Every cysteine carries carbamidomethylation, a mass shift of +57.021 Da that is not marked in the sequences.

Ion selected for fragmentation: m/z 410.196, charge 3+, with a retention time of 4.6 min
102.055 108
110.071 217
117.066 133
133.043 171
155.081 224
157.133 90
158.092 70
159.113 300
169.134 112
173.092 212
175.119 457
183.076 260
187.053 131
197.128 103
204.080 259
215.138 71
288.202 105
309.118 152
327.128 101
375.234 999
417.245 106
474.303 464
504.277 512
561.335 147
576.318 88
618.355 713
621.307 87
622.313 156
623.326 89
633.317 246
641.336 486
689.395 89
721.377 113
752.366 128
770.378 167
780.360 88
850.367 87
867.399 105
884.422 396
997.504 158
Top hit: CALNEHSLER - 0.99
Calculated mass: 1227.5666 Da; Matched intensity: 39%; Backbone bonds with an ion: 7 of 9
Ions assigned:
102.055 108 imm. E
110.071 217 imm. H
117.066 133 ?
133.043 171 a1
155.081 224 ?
157.133 90 ?
158.092 70 y1-NH3
159.113 300 ?
169.134 112 ?
173.092 212 ?
175.119 457 y1
183.076 260 ?
187.053 131 ?
197.128 103 ?
204.080 259 a2
215.138 71 ?
288.202 105 ?
309.118 152 ?
327.128 101 ?
375.234 999 ?
417.245 106 y3
474.303 464 ?
504.277 512 y4
561.335 147 ?
576.318 88 ?
618.355 713 ?
621.307 87 ?
622.313 156 ?
623.326 89 y5-H2O
633.317 246 ?
641.336 486 y5
689.395 89 ?
721.377 113 ?
752.366 128 y6-H2O
770.378 167 y6
780.360 88 ?
850.367 87 ?
867.399 105 y7-NH3
884.422 396 y7
997.504 158 y8

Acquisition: Deep-scale proteomes of cell line models used in SARS-CoV-2 research (Calu-3, Caco-2, ACE2-transfected A549, Vero E6) and proteome changes upon viral infection of Vero E6 cells, reanalysed here. The digesting enzyme was trypsin. Instrument | Orbitrap Fusion Lumos.